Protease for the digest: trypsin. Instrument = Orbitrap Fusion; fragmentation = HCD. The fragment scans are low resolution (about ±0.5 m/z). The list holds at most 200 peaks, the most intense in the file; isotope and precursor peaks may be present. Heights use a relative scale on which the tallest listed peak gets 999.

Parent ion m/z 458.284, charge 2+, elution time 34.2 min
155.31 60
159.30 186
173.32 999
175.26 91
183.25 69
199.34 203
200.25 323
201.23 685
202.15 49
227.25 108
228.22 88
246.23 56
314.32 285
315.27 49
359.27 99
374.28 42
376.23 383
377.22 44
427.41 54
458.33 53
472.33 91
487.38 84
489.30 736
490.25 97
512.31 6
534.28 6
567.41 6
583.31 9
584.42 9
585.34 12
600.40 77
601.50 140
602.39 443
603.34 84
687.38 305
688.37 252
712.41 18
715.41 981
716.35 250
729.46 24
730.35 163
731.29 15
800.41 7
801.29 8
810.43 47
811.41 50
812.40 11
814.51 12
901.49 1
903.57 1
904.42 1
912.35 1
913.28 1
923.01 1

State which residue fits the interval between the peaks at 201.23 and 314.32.
The residue matching the gap of 113.09 is leucine or isoleucine (L/I), residue mass 113.08.

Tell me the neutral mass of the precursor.
Mass (neutral) 914.553 Da, computed as (m/z − 1.00728) × 2.

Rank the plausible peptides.
  TVLILGGSR 99%

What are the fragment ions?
[(173.32, "a2"), (175.26, "y1"), (183.25, "b2-H2O"), (201.23, "b2"), (314.32, "b3"), (359.27, "y4-NH3"), (376.23, "y4"), (377.22, "y4 M+1"), (427.41, "b4"), (472.33, "y5-NH3"), (489.30, "y5"), (490.25, "y5 M+1"), (602.39, "y6"), (603.34, "y6 M+1"), (715.41, "y7"), (716.35, "y7 M+1")]

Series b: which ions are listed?
b2, b3 and b4.

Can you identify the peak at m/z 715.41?
m/z 715.41 is labelled y7, which refers to the last 7 residues (LILGGSR), charge 1+.